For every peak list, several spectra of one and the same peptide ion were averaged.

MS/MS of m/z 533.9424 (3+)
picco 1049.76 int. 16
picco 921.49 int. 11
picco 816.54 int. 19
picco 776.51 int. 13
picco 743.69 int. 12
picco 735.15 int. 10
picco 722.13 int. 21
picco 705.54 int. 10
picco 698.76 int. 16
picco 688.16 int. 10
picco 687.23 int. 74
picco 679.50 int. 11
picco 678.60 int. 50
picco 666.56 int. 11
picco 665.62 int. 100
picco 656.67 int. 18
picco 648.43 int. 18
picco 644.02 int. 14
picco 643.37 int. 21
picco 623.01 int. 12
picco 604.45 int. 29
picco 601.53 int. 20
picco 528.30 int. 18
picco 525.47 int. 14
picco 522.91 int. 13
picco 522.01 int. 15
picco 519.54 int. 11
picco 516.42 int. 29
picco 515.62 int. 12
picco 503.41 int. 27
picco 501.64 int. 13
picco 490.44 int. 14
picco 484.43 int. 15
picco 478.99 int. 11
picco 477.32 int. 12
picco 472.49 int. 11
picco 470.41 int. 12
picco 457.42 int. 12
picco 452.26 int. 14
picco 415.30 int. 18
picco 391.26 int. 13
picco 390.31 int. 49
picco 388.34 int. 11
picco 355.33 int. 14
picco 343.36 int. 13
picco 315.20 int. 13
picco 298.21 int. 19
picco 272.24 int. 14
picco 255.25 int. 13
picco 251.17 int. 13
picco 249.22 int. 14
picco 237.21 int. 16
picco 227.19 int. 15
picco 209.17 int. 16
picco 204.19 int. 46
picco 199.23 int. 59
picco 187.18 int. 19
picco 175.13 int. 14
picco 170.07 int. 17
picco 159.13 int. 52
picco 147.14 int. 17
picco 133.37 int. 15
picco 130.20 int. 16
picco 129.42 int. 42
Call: WQHVKDTTTIGEGK
Posterior probability: 0.99
Modifications: none; Bonds covered: 10 of 13; Residues whose order the peaks leave open: W1-Q2, D6-T7, G11-E12
Matched peaks:
picco 1049.76 int. 16 y10
picco 921.49 int. 11 y9
picco 816.54 int. 19 none
picco 776.51 int. 13 b6-H2O
picco 743.69 int. 12 none
picco 735.15 int. 10 none
picco 722.13 int. 21 none
picco 705.54 int. 10 y7
picco 698.76 int. 16 none
picco 688.16 int. 10 none
picco 687.23 int. 74 none
picco 679.50 int. 11 none
picco 678.60 int. 50 none
picco 666.56 int. 11 none
picco 665.62 int. 100 none
picco 656.67 int. 18 none
picco 648.43 int. 18 none
picco 644.02 int. 14 none
picco 643.37 int. 21 y12^2
picco 623.01 int. 12 none
picco 604.45 int. 29 y6
picco 601.53 int. 20 none
picco 528.30 int. 18 precursor-H2O^3
picco 525.47 int. 14 y10^2
picco 522.91 int. 13 none
picco 522.01 int. 15 none
picco 519.54 int. 11 none
picco 516.42 int. 29 none
picco 515.62 int. 12 none
picco 503.41 int. 27 y5
picco 501.64 int. 13 none
picco 490.44 int. 14 none
picco 484.43 int. 15 none
picco 478.99 int. 11 none
picco 477.32 int. 12 none
picco 472.49 int. 11 none
picco 470.41 int. 12 none
picco 457.42 int. 12 none
picco 452.26 int. 14 b3
picco 415.30 int. 18 none
picco 391.26 int. 13 y4+i
picco 390.31 int. 49 y4
picco 388.34 int. 11 none
picco 355.33 int. 14 none
picco 343.36 int. 13 none
picco 315.20 int. 13 b2
picco 298.21 int. 19 b2-NH3
picco 272.24 int. 14 none
picco 255.25 int. 13 none
picco 251.17 int. 13 none
picco 249.22 int. 14 none
picco 237.21 int. 16 none
picco 227.19 int. 15 none
picco 209.17 int. 16 none
picco 204.19 int. 46 y2
picco 199.23 int. 59 none
picco 187.18 int. 19 y2-NH3
picco 175.13 int. 14 none
picco 170.07 int. 17 none
picco 159.13 int. 52 imm(W)
picco 147.14 int. 17 y1
picco 133.37 int. 15 none
picco 130.20 int. 16 none
picco 129.42 int. 42 none

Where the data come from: Sample organism: Zea mays. Precursor fragmentation: HCD. The fragment scans are low resolution (about ±0.5 m/z).